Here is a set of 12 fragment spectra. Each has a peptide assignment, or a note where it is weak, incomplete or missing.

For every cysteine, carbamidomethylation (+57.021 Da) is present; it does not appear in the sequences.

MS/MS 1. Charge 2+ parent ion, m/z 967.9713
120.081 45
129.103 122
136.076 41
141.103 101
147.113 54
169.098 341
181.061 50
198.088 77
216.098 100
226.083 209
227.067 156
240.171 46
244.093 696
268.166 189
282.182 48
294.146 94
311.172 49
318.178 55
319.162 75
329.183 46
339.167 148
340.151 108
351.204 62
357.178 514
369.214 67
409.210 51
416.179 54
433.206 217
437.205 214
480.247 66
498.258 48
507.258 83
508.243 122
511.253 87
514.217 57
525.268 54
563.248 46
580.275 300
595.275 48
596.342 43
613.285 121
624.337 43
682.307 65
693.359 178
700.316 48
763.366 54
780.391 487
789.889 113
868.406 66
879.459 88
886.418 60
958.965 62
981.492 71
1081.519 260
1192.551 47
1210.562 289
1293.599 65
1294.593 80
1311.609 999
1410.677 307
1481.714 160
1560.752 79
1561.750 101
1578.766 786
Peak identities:
147.113  y1
319.162  y3
433.206  y4
580.275  y5
693.359  y6
780.391  y7
879.459  y8
1081.519  y10
1210.562  y11
1311.609  y12
1410.677  y13
1481.714  y14
1578.766  y15
789.889  y15 2+
244.093  b2
357.178  b3
525.268  b5
624.337  b6
129.103  y1-H2O
416.179  y4-NH3
563.248  y5-NH3
763.366  y7-NH3
1192.551  y11-H2O
1293.599  y12-H2O
1294.593  y12-NH3
1560.752  y15-H2O
1561.750  y15-NH3
226.083  b2-H2O
227.067  b2-NH3
339.167  b3-H2O
340.151  b3-NH3
437.205  b4-NH3
507.258  b5-H2O
508.243  b5-NH3
216.098  a2
329.183  a3
596.342  a6
958.965  parent-H2O 2+
141.103  int. PA-CO
169.098  int. PA
268.166  int. PAV
282.182  int. LPA
369.214  int. PAVT
498.258  int. PAVTE
613.285  int. PAVTED
120.081  immonium F
Top candidate: QDLPAVTEDSVSLFNGN[+0.9840]K
Match confidence: low
Alternative assignments: QDLPAVTEDSVSLFN[+0.9840]GNK (low)
These differ only in where the modification sits.

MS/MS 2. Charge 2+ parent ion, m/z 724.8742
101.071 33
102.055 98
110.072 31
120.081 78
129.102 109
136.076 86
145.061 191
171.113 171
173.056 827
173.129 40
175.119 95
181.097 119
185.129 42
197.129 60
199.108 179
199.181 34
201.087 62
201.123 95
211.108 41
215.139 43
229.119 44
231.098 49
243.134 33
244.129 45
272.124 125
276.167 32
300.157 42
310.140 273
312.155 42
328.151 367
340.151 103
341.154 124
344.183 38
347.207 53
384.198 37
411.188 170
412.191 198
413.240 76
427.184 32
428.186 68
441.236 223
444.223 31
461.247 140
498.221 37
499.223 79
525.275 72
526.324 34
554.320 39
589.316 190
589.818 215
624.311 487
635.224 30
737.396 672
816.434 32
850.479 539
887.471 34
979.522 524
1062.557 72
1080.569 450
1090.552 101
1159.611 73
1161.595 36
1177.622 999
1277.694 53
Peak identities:
175.119  y1
276.167  y2
347.207  y3
461.247  y4
624.311  y5
737.396  y6
850.479  y7
979.522  y8
1080.569  y9
1177.622  y10
589.316  y10 2+
444.223  y4-NH3
1062.557  y9-H2O
1159.611  y10-H2O
243.134  a2
171.113  int. PT-CO
181.097  int. PT-H2O
197.129  int. VP
199.108  int. PT
231.098  int. TE
310.140  int. PTE-H2O
328.151  int. PTE
344.183  int. TEI
441.236  int. PTEI
554.320  int. PTEII
102.055  immonium E
136.076  immonium Y
589.818  y10 2+ isotope
Top candidate: [+42.0106]-EVPTEIIYNATR at M+1
Match confidence: very high

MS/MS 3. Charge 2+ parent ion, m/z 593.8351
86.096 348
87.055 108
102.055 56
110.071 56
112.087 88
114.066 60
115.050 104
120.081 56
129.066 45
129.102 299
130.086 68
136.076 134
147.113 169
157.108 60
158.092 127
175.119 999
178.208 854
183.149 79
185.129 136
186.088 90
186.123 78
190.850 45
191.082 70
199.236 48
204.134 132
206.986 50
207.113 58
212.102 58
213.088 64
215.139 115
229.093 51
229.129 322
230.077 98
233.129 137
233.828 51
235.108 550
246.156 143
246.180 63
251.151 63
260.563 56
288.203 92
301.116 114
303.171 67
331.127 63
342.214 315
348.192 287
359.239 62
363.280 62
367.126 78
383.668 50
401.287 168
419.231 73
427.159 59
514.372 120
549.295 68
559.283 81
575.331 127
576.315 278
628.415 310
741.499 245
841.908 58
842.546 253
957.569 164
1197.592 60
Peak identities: nothing assigned
Top candidate: unknown

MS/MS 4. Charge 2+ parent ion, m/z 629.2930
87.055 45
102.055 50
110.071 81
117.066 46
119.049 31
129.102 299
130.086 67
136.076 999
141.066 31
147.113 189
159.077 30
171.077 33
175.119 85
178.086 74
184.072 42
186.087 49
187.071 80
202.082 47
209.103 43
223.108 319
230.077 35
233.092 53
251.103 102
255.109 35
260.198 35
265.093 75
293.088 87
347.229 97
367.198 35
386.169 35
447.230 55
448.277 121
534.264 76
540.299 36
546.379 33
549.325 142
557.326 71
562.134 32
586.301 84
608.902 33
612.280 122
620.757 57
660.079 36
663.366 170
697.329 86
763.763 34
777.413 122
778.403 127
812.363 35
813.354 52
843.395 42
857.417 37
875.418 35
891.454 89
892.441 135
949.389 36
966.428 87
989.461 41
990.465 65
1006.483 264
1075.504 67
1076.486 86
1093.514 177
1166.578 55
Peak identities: nothing assigned
Top candidate: no reliable match

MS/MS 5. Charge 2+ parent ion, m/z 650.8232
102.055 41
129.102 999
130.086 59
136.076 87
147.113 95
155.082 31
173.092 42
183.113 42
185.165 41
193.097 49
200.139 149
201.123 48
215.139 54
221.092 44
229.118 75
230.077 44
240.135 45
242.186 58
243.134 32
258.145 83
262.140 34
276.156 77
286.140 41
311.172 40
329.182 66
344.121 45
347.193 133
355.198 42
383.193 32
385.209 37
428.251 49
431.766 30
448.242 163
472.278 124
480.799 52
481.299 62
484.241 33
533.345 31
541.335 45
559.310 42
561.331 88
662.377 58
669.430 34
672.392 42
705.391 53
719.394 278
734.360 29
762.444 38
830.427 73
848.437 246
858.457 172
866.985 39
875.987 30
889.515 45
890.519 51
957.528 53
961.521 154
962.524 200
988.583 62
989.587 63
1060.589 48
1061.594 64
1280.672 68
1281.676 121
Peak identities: nothing assigned
Top candidate: unidentified

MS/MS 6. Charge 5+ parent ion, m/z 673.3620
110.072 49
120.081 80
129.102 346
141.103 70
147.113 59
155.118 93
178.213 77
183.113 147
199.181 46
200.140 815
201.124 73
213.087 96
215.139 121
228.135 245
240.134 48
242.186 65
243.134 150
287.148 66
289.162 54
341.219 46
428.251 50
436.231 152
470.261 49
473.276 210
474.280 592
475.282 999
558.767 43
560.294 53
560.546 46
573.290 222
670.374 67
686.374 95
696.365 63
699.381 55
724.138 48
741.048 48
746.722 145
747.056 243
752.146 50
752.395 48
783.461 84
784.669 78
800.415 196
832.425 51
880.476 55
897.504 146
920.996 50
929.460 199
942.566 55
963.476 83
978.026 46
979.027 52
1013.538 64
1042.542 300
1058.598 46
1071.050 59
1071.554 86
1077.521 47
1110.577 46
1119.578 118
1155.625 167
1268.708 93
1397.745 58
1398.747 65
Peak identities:
289.162  y2
436.231  y3
573.290  y4
287.148  y4 2+
686.374  y5
800.415  y6
929.460  y7
1042.542  y8
1155.625  y9
1268.708  y10
1397.745  y11
699.381  y11 2+
920.996  y15 2+
978.026  y16 2+
1013.538  y17 2+
1071.050  y18 2+
1119.578  y19 2+
746.722  y19 3+
228.135  b2
341.219  b3
470.261  b4
897.504  b8
1110.577  y19-H2O 2+
880.476  b8-NH3
752.395  b14-H2O 2+
200.140  a2
213.087  int. PN[+0.9840]
215.139  int. LE-CO
242.186  int. LK
243.134  int. LE
428.251  int. LKAD
110.072  immonium H
120.081  immonium F
747.056  y19 3+ isotope
1071.554  y18 2+ isotope
1398.747  y11 isotope
Top candidate: NILELKADLNPN[+0.9840]ANSVEKEIILENLHFNR at M+1
Match confidence: high

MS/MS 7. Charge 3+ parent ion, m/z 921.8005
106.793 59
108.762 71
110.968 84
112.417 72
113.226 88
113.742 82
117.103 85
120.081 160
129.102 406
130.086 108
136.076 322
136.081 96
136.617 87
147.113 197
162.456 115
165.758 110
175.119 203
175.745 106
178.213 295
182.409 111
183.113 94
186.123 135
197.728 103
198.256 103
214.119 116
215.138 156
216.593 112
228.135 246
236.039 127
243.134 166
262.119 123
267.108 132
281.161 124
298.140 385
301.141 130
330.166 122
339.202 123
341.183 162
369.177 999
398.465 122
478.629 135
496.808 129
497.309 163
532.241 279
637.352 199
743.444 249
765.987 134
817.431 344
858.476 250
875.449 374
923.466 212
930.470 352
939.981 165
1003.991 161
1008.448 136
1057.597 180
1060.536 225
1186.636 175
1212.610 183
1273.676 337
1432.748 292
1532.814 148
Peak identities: nothing assigned
Top candidate: unassigned

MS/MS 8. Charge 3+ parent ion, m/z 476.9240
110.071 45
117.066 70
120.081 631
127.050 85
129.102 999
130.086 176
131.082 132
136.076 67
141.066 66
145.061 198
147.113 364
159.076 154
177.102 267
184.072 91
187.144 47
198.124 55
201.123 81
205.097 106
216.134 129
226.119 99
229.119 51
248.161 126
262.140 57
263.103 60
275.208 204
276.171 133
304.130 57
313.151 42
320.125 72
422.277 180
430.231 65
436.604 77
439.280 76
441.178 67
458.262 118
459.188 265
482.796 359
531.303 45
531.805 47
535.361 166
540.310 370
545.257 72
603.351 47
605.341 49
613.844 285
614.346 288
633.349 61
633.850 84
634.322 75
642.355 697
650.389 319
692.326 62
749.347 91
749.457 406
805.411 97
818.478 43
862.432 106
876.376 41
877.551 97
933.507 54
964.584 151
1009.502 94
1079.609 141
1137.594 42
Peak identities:
147.113  y1
275.208  y2
422.277  y3
535.361  y4
650.389  y5
749.457  y6
877.551  y7
439.280  y7 2+
964.584  y8
482.796  y8 2+
1079.609  y9
540.310  y9 2+
613.844  y10 2+
642.355  y11 2+
129.102  y1-H2O
130.086  y1-NH3
531.303  y9-H2O 2+
177.102  int. GF-CO
198.124  int. SK-H2O
201.123  int. DI-CO
205.097  int. GF
216.134  int. SK
229.119  int. DI
263.103  int. FD
276.171  int. FK
320.125  int. GFD
430.231  int. DSKV
120.081  immonium F
531.805  y9-H2O 2+ isotope
614.346  y10 2+ isotope
Top candidate: [+42.0106]-TGFDSKVDIFKK at M+2
Match confidence: high

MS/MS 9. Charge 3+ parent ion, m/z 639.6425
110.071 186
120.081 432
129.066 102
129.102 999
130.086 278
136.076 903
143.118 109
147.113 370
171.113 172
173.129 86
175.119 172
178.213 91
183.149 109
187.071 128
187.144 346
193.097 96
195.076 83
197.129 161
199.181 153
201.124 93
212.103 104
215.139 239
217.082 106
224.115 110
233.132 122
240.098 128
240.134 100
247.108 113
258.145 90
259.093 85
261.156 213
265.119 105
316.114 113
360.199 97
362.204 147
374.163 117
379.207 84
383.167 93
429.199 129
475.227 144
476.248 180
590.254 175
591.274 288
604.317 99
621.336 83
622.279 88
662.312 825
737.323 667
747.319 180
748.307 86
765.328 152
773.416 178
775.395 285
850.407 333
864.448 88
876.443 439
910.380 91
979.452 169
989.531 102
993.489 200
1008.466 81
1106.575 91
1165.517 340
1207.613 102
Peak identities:
147.113  y1
261.156  y3
362.204  y4
476.248  y5
591.274  y6
662.312  y7
775.395  y8
876.443  y9
989.531  y10
765.328  b6
129.102  y1-H2O
130.086  y1-NH3
197.129  b2-CH4SO
747.319  b6-H2O
748.307  b6-NH3
910.380  b7-H2O
233.132  a2
737.323  a6
136.076  immonium Y
Top candidate: M[+15.9949]IQM[+15.9949]QTYLTIADNTGGK
Match confidence: very high

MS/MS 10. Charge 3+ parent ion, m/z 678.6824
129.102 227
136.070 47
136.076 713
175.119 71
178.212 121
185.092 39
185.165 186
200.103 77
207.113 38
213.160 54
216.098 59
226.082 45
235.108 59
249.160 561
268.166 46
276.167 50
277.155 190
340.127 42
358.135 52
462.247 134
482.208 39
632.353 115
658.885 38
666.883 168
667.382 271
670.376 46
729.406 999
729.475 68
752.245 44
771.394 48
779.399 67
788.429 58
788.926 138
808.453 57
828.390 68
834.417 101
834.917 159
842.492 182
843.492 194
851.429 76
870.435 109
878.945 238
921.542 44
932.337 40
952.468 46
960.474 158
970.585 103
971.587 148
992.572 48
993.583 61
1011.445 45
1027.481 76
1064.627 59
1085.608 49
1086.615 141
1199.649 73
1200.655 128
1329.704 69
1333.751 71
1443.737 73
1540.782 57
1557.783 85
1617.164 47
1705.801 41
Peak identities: nothing assigned
Top candidate: unknown

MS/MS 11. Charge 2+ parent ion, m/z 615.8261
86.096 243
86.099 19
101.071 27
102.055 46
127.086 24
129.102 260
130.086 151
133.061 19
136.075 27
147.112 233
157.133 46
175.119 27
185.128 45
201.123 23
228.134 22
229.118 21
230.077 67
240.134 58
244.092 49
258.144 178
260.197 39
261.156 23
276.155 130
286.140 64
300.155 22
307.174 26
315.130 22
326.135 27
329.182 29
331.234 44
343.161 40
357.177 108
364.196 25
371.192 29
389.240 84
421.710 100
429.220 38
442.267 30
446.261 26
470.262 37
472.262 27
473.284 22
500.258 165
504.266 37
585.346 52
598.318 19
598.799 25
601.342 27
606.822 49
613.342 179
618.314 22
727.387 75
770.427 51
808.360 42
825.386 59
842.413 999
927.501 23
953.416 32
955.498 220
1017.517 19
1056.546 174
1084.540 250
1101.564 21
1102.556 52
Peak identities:
147.112  y1
276.155  y2
389.240  y3
504.266  y4
1102.556  y9
500.258  b4
727.387  b6
364.196  b6 2+
842.413  b7
421.710  b7 2+
955.498  b8
1084.540  b9
129.102  y1-H2O
130.086  y1-NH3
258.144  y2-H2O
825.386  b7-NH3
101.071  a1
472.262  a4
927.501  a8
1056.546  a9
606.822  parent-H2O 2+
201.123  int. LN[+0.9840]-CO
228.134  int. NL
229.118  int. LN[+0.9840]
244.092  int. QD
343.161  int. NLN[+0.9840]
86.096  immonium L/I
102.055  immonium E
Top candidate: QQDKNLN[+0.9840]IEK
Match confidence: moderate

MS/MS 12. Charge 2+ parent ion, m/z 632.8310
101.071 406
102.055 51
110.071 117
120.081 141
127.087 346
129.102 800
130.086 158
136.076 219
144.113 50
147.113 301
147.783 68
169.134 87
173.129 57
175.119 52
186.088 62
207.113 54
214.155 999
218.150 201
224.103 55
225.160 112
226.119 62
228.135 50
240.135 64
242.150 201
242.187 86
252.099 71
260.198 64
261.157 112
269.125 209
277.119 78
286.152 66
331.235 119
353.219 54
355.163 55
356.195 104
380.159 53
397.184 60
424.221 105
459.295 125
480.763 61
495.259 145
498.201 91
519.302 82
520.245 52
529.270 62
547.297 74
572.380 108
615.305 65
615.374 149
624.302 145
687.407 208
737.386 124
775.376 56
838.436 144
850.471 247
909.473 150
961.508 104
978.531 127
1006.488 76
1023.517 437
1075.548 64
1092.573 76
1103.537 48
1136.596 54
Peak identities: nothing assigned
Top candidate: none found

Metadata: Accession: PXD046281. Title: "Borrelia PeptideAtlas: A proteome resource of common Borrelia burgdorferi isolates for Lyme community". The analysed material came from Borreliella burgdorferi. Proteome resource for common Borrelia burgdorferi isolates, built from total proteome, secretome and membrane proteome datasets of laboratory and infective isolates grown under different conditions. These runs cover B31 in stationary phase, surface-biotinylated membrane proteome of B31-5A4, and a high pH fractionated total proteome of B31-5A4.